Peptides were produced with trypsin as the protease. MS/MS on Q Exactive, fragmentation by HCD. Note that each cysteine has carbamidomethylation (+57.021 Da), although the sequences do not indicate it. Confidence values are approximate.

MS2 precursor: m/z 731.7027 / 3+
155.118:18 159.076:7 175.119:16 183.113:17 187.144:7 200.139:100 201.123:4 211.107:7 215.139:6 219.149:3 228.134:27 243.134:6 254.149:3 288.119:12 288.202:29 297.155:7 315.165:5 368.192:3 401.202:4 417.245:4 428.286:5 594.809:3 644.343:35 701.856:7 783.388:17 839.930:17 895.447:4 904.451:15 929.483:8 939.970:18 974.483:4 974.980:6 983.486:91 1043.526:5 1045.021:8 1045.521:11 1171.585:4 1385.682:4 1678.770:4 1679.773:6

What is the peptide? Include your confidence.
NISAELYDVQNPFREELR [0.99]

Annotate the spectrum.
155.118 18 none
159.076 7 int. SA
175.119 16 y1
183.113 17 int. IS-18
187.144 7 none
200.139 100 a2
201.123 4 int. IS
211.107 7 b2-17
215.139 6 int. EL-28
219.149 3 none
228.134 27 b2
243.134 6 int. EL
254.149 3 none
288.119 12 int. SAE
288.202 29 y2
297.155 7 b3-18
315.165 5 b3
368.192 3 b4-18
401.202 4 int. ISAE
417.245 4 y3
428.286 5 none
594.809 3 y9^2+
644.343 35 y10^2+
701.856 7 y11^2+
783.388 17 y12^2+
839.930 17 y13^2+
895.447 4 y14-18^2+
904.451 15 y14^2+
929.483 8 y7-17
939.970 18 y15^2+
974.483 4 y16-18^2+
974.980 6 y16-17^2+
983.486 91 y16^2+
1043.526 5 y8-17
1045.021 8 none
1045.521 11 none
1171.585 4 y9-17
1385.682 4 y11-17
1678.770 4 none
1679.773 6 none

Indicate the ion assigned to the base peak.
m/z 200.139 is assigned as a2, that is, the first 2 residues (NI), charge 1+, minus CO.